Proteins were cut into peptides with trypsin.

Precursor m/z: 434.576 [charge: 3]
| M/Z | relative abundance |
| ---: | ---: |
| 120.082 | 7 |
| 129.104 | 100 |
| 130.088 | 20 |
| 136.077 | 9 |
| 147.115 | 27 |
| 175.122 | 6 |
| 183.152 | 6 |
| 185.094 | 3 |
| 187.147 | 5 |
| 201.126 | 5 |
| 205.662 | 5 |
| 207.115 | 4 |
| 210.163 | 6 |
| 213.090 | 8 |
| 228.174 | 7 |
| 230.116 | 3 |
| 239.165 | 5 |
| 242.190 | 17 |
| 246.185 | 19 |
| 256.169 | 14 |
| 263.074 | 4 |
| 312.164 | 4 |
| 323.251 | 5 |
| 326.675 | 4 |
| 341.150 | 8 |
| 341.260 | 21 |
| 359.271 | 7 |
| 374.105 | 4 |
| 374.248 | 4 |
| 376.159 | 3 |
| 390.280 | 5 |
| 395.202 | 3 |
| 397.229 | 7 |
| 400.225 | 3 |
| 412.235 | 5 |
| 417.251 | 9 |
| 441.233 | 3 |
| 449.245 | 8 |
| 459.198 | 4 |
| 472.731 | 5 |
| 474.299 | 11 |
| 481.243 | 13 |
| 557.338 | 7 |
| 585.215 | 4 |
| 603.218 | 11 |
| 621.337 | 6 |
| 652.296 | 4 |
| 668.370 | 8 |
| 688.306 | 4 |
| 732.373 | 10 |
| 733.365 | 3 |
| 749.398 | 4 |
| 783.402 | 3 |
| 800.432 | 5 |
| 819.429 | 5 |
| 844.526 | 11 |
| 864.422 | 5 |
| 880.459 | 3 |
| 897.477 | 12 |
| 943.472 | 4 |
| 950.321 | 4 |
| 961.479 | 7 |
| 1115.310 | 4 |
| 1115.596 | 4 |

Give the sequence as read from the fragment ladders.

With m/z 434.576 and charge 3+, the precursor has a neutral mass of 1300.706 Da.

The y series is read from the C-terminus and starts from water plus a proton (19.018):
y1 147.115: +128.097 = K
y2 246.185: +99.070 = V
y3 359.271: +113.086 = L/I
y4 474.299: +115.028 = D
y5 621.337: +147.038 = M(+15.99)
y6 749.398: +128.061 = Q
y7 864.422: +115.024 = D
y8 961.479: +97.057 = P
From the last y ion to the whole peptide (MH+): 340.23 = unidentified residues

b ions in order from the N-terminus, measured from a proton (1.007):
b2 242.190: +241.183 = a gap consistent with K + L/I
b3 341.260: +99.070 = V
b 943.472: +602.212 = unidentified residues
How far from the last b ion to MH+ minus water? 340.23 = unidentified residues

What the steps support is <241.183>VPDQM(ox)DLVK; they leave the rest open. Read L as L or I.

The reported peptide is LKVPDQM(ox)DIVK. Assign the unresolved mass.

- LK: calculated 241.179, observed 241.183
Its calculated mass is 1300.706 Da, and the precursor gives 1300.706.

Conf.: firm
Ions assigned: 129.104 = y1-H2O, 147.115 = y1, 341.260 = b3, 130.088 = y1-NH3, 246.185 = y2, 242.190 = b2, 481.243 = y8 2+, 897.477 = y8-CH4SO, 474.299 = y4, 603.218 = int(PDQM(ox)D), 732.373 = y6-NH3, 449.245 = y8-CH4SO 2+, 341.150 = int(PDQ), 961.479 = y8, 359.271 = y3, 228.174 = y2-H2O, 557.338 = y5-CH4SO, 621.337 = y5, 864.422 = y7, 800.432 = y7-CH4SO, 323.251 = b3-H2O, 472.731 = y8-NH3 2+, 749.398 = y6, 943.472 = b8, 376.159 = int(M(ox)DI)